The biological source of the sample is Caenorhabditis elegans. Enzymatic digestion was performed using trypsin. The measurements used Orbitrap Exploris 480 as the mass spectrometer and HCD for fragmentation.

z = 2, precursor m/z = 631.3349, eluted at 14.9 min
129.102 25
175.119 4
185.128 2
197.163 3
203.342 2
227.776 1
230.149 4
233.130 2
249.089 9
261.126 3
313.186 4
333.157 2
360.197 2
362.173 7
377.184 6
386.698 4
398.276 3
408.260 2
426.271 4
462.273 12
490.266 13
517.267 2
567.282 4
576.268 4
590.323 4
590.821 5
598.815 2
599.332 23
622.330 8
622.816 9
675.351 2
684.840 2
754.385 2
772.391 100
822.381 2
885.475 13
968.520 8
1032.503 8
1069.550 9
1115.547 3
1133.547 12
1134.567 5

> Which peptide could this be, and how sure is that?
KTM[+15.9949]IPVSENAR
P(correct): 99%

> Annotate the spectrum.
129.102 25 unassigned
175.119 4 y1
185.128 2 unassigned
197.163 3 unassigned
203.342 2 unassigned
227.776 1 unassigned
230.149 4 b2
233.130 2 internal-M[+15.9949]I-CO
249.089 9 internal-TM[+15.9949]
261.126 3 internal-M[+15.9949]I
313.186 4 b3-CH4SO
333.157 2 unassigned
360.197 2 y3
362.173 7 internal-TM[+15.9949]I
377.184 6 b3
386.698 4 y7(2+)
398.276 3 unassigned
408.260 2 unassigned
426.271 4 b4-CH4SO
462.273 12 a4
490.266 13 b4
517.267 2 unassigned
567.282 4 y10(2+)
576.268 4 y5
590.323 4 unassigned
590.821 5 unassigned
598.815 2 unassigned
599.332 23 precursor-CH4SO(2+)
622.330 8 precursor-H2O(2+)
622.816 9 precursor-NH3(2+)
675.351 2 unassigned
684.840 2 unassigned
754.385 2 y7-H2O
772.391 100 y7
822.381 2 unassigned
885.475 13 y8
968.520 8 unassigned
1032.503 8 y9
1069.550 9 unassigned
1115.547 3 y10-H2O
1133.547 12 y10
1134.567 5 unassigned

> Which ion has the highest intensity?
The signal at m/z 772.391 is annotated y7: the last 7 residues (PVSENAR), charge 1+.

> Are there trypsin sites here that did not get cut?
1 (after K1).

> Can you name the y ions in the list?
y1, y3, y5, y7, y8, y9 and y10.